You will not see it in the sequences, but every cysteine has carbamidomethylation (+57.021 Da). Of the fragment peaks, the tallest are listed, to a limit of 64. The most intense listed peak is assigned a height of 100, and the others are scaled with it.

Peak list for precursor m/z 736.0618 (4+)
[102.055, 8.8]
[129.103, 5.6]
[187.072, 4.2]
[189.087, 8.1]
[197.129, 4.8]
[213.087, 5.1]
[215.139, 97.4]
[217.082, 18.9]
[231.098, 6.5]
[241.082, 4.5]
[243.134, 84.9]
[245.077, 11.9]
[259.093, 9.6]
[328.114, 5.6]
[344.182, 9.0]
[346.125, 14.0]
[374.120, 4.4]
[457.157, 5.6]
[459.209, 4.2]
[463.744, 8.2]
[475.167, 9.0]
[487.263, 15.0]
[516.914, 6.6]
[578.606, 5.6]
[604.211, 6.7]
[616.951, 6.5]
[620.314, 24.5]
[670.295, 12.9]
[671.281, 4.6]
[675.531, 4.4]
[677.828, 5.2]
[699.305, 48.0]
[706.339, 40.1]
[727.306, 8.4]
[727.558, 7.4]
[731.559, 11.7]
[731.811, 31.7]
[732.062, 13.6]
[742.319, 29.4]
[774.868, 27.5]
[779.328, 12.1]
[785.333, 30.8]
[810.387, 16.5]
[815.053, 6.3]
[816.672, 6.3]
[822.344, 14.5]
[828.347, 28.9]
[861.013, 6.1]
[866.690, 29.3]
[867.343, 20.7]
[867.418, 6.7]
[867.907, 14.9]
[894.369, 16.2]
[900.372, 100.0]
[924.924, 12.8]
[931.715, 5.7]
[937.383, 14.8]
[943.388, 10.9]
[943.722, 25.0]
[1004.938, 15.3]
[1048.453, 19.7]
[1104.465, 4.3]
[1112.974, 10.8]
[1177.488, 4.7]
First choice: IETDEEESCDNAHGDANQPARDSQPR - 0.99
Mods: only the fixed ones
Chemical formula: C114H177N39O51S
Monoisotopic mass: 2940.2176 Da
Bonds covered: 17 of 25
Taxon: Homo sapiens
Ion assignments:
[102.055, 8.8] "Imm-E"
[129.103, 5.6] "?"
[187.072, 4.2] "int. DA"
[189.087, 8.1] "int. TD-CO"
[197.129, 4.8] "?"
[213.087, 5.1] "int. ET-H2O"
[215.139, 97.4] "a2"
[217.082, 18.9] "int. TD"
[231.098, 6.5] "int. ET"
[241.082, 4.5] "int. EE-H2O"
[243.134, 84.9] "b2"
[245.077, 11.9] "int. DE"
[259.093, 9.6] "int. EE"
[328.114, 5.6] "int. ETD-H2O"
[344.182, 9.0] "b3"
[346.125, 14.0] "int. ETD"
[374.120, 4.4] "int. DEE"
[457.157, 5.6] "?"
[459.209, 4.2] "b4"
[463.744, 8.2] "y8(2+)"
[475.167, 9.0] "int. ETDE"
[487.263, 15.0] "y4"
[516.914, 6.6] "y14(3+)"
[578.606, 5.6] "y16(3+)"
[604.211, 6.7] "?"
[616.951, 6.5] "y17(3+)"
[620.314, 24.5] "y11(2+)"
[670.295, 12.9] "y18(3+)"
[671.281, 4.6] "?"
[675.531, 4.4] "y24(4+)"
[677.828, 5.2] "y12(2+)"
[699.305, 48.0] "y19(3+)"
[706.339, 40.1] "y13(2+)"
[727.306, 8.4] "?"
[727.558, 7.4] "?"
[731.559, 11.7] "prec-H2O(4+)"
[731.811, 31.7] "prec-NH3(4+)"
[732.062, 13.6] "prec-NH3(4+) 13C"
[742.319, 29.4] "y20(3+)"
[774.868, 27.5] "y14(2+)"
[779.328, 12.1] "?"
[785.333, 30.8] "y21(3+)"
[810.387, 16.5] "y15(2+)"
[815.053, 6.3] "?"
[816.672, 6.3] "?"
[822.344, 14.5] "?"
[828.347, 28.9] "y22(3+)"
[861.013, 6.1] "?"
[866.690, 29.3] "y23(3+)"
[867.343, 20.7] "?"
[867.418, 6.7] "?"
[867.907, 14.9] "?"
[894.369, 16.2] "?"
[900.372, 100.0] "y24(3+)"
[924.924, 12.8] "y17(2+)"
[931.715, 5.7] "?"
[937.383, 14.8] "?"
[943.388, 10.9] "y25(3+)"
[943.722, 25.0] "y25(3+) 13C"
[1004.938, 15.3] "y18(2+)"
[1048.453, 19.7] "y19(2+)"
[1104.465, 4.3] "y20-NH3(2+)"
[1112.974, 10.8] "y20(2+)"
[1177.488, 4.7] "y21(2+)"

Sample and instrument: organism=Homo sapiens. Conditions of this sample: strain: K562; material: nuclear fraction; extract: total protein; method: nanoLC-MS/MS Q Exactive Plus, data-dependent. The proteins had been digested by trypsin. Fragmentation: HCD.